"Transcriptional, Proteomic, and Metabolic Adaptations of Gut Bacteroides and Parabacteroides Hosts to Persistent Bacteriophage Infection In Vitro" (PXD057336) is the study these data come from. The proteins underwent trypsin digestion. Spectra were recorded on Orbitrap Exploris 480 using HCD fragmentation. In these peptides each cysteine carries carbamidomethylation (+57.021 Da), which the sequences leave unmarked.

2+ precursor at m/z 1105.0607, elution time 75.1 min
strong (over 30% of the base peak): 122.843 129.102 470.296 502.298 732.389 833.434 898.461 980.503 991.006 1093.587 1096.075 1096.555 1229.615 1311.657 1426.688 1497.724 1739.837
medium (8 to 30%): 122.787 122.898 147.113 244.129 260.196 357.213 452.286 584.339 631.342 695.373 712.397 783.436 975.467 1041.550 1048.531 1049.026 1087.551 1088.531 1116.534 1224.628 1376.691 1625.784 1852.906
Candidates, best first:
#1 IDKLNQADSMIFTTENQLK	0.99
Modified residues: none
Molecular formula: C95H157N25O33S
Monoisotopic mass: 2208.1096 Da
Precursor error: -1.3 ppm
Intensity explained: 86%
Bond coverage: 16 of 18
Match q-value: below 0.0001
Order not shown by the fragments: I1-D2, N16-Q17
Marked peaks: p-17^2 = 1096.555, y8 = 980.503, y1-18 = 129.102, y13 = 1497.724, y11 = 1311.657, y7 = 833.434, y12 = 1426.688, b4 = 470.296, y15 = 1739.837, b8 = 898.461, b11 = 1229.615, y17^2 = 991.006, y9 = 1093.587, y6 = 732.389, y4 = 502.298, b5 = 584.339, b6 = 712.397, b7 = 783.436, b3 = 357.213, b4-18 = 452.286, y14 = 1625.784, b10 = 1116.534, y2 = 260.196, b12 = 1376.691, int DK = 244.129, y5 = 631.342, y10 = 1224.628, y16 = 1852.906, y1 = 147.113, b17^2 = 975.467, b6-17 = 695.373